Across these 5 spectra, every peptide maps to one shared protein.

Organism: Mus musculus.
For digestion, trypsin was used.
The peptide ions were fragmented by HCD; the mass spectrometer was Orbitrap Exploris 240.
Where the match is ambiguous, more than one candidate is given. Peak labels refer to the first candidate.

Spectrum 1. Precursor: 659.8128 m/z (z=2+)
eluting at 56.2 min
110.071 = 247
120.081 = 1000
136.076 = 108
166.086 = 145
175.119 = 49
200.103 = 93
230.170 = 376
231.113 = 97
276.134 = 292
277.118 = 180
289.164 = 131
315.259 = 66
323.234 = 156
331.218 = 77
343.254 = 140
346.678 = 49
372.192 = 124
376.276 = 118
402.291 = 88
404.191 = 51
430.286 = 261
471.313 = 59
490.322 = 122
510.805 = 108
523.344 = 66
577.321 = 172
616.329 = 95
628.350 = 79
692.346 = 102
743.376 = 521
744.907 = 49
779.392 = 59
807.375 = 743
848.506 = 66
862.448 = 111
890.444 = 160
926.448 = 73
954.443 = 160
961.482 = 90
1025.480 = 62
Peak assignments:
166.086: y1 +F
331.218: b1 +[TMT6plex]-T
430.286: b2 +V
577.321: b3 +M[Oxidation]
692.346: b4 +D
807.375: b5 +D
954.443: b6 +F
1025.480: b7 +A
276.134: y2-H2O
277.118: y2-NH3
628.350: b4-CH4SO
743.376: b5-CH4SO
890.444: b6-CH4SO
961.482: b7-CH4SO
402.291: a2
926.448: a6
200.103: internal AQ
120.081: F immonium
230.170: cleaved tag
First choice: [TMT6plex]-TVM[Oxidation]DDFAQF (99%)

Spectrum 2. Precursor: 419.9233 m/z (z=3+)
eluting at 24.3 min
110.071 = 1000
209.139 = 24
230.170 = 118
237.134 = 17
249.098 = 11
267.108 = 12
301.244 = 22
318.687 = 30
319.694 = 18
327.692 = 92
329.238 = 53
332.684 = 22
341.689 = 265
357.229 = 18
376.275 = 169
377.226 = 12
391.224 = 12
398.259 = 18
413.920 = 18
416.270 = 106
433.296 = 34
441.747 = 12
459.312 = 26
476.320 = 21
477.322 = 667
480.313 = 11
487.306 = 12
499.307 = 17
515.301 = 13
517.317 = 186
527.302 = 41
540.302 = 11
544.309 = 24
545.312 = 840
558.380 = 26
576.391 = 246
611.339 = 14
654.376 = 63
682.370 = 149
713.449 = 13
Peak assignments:
376.275: y1 +K[TMT6plex]
477.322: y2 +T
576.391: y3 +V
713.449: y4 +H
357.229: y4++
329.238: b1 +[TMT6plex]-V
416.270: b2 +S
545.312: b3 +E
682.370: b4 +H
341.689: b4++
391.224: b5++ +V
441.747: b6++ +T
459.312: y2-H2O
558.380: y3-H2O
398.259: b2-H2O
527.302: b3-H2O
332.684: b4-H2O++
301.244: a1
517.317: a3
654.376: a4
413.920: parent-H2O+++
209.139: internal HV-CO
237.134: internal HV
249.098: internal EH-H2O
267.108: internal EH
110.071: H immonium
230.170: cleaved tag
First choice: [TMT6plex]-VSEHVTK[TMT6plex] (99%)

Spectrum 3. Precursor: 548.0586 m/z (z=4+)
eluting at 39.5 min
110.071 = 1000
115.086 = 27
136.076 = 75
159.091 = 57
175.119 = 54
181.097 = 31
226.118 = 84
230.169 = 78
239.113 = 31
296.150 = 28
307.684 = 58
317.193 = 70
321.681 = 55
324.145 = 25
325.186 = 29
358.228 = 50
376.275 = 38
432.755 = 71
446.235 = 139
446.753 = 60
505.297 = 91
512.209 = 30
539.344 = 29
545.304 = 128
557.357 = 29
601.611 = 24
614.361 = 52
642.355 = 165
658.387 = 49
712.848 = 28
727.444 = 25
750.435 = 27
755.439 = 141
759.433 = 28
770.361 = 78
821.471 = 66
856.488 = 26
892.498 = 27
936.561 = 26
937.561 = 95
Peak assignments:
175.119: y1 +R
317.193: y3 +AA
446.235: y4 +E
545.304: y5 +V
658.387: y6 +L
759.433: y7 +T
856.488: y8 +P
750.435: b4
821.471: b5 +A
325.186: internal PQV
557.357: internal QK[TMT6plex]A
136.076: Y immonium
230.169: cleaved tag
First choice: YTQK[TMT6plex]APQVSTPTLVEAAR (99%)

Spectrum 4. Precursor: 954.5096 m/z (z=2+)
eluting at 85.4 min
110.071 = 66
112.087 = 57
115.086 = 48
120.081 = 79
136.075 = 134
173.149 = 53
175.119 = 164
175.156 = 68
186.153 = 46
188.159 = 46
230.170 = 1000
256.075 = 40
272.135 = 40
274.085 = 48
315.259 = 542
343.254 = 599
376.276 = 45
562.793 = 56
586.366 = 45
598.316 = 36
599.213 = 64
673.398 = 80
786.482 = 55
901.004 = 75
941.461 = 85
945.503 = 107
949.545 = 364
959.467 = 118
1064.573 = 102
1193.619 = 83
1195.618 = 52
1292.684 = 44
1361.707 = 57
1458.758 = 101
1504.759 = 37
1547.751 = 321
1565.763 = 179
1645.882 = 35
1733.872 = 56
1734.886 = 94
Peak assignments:
175.119: y1 +R
586.366: y5
673.398: y6 +S
786.482: y7 +L
949.545: y8 +Y
1064.573: y9 +D
1193.619: y10 +E
1292.684: y11 +V
1565.763: y13 +P[Oxidation]C[Carbamidomethyl]
343.254: b1 +[TMT6plex]-L
959.467: b6
272.135: y2-NH3
1547.751: y13-H2O
598.316: b3-H2O
941.461: b6-H2O
315.259: a1
945.503: parent-H2O++
274.085: internal P[Oxidation]C[Carbamidomethyl]
112.087: R-NH3 immonium
136.075: Y immonium
230.170: cleaved tag
First choice: [TMT6plex]-LP[Oxidation]C[Carbamidomethyl]VEDYLSAILNR (90%)

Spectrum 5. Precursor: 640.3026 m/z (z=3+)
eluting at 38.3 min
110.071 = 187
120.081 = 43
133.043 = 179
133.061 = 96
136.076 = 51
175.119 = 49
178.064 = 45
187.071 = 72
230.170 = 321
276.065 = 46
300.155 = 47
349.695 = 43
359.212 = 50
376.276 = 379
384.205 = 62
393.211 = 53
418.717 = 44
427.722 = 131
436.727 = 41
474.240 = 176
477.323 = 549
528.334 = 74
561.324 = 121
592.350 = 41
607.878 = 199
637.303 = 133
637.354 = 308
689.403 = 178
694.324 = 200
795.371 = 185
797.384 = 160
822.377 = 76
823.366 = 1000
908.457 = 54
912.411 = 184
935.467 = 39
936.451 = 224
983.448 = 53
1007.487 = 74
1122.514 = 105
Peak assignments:
376.276: y1 +K[TMT6plex]
477.323: y2 +T
637.354: y3 +C[Carbamidomethyl]
797.384: y4 +C[Carbamidomethyl]
912.411: y5 +D
983.448: y6 +A
359.212: b1 +[TMT6plex]-E
474.240: b2 +N[Deamidated]
637.303: b3 +Y
694.324: b4 +G
823.366: b5 +E
936.451: b6 +L
1007.487: b7 +A
1122.514: b8 +D
795.371: a5
908.457: a6
187.071: internal GE
276.065: internal DC[Carbamidomethyl]
300.155: internal GEL
133.043: C(cam) immonium
136.076: Y immonium
230.170: cleaved tag
First choice: [TMT6plex]-EN[Deamidated]YGELADC[Carbamidomethyl]C[Carbamidomethyl]TK[TMT6plex] (99%)

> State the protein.
Albumin (Alb, P07724).

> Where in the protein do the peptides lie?
ENYGELADCCTK (106-117), YTQKAPQVSTPTLVEAAR (435-452), LPCVEDYLSAILNR (470-483), VSEHVTK (493-499), TVMDDFAQF (570-578).

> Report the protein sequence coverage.
60 of 608 residues (10%).